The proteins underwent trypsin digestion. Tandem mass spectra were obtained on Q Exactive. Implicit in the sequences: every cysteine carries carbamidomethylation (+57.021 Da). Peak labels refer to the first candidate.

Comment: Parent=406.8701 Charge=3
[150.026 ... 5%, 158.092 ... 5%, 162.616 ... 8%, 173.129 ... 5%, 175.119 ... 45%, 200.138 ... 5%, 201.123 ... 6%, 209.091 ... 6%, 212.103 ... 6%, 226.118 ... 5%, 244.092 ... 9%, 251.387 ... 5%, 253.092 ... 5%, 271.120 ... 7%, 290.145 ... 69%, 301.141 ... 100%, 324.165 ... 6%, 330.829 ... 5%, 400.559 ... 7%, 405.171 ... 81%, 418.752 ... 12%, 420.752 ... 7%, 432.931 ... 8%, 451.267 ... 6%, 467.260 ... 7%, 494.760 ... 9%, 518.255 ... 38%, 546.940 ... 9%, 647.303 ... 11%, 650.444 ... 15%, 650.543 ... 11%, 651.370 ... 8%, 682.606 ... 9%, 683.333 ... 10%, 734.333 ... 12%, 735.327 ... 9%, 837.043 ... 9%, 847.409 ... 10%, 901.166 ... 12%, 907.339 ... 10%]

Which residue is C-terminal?
That is arginine (R).

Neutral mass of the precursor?
Subtract 1.00728 from the m/z and multiply the result by 3: 1217.588 Da.

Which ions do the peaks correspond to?
y1 (175.119) | y2 (290.145) | y3 (405.171) | y4 (518.255) | y5 (647.303) | y6 (734.333) | y7 (847.409) | b2 (244.092) | y1-NH3 (158.092) | b4-H2O (467.260) | b6-H2O (683.333) | int(LS-CO) (173.129) | int(LS) (201.123)

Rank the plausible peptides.
DQKLSELDDR, probability 99%

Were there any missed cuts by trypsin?
Total missed: 1 (after K3).

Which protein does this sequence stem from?
Vesicle-associated membrane protein 2-like (LOC113092205, A0A6P6NYB2, Carassius auratus), residues 60 to 69; the same sequence is also encoded elsewhere (other genes: 5).

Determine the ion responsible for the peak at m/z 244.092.
The signal at m/z 244.092 is annotated b2: the first 2 residues (DQ), charge 1+.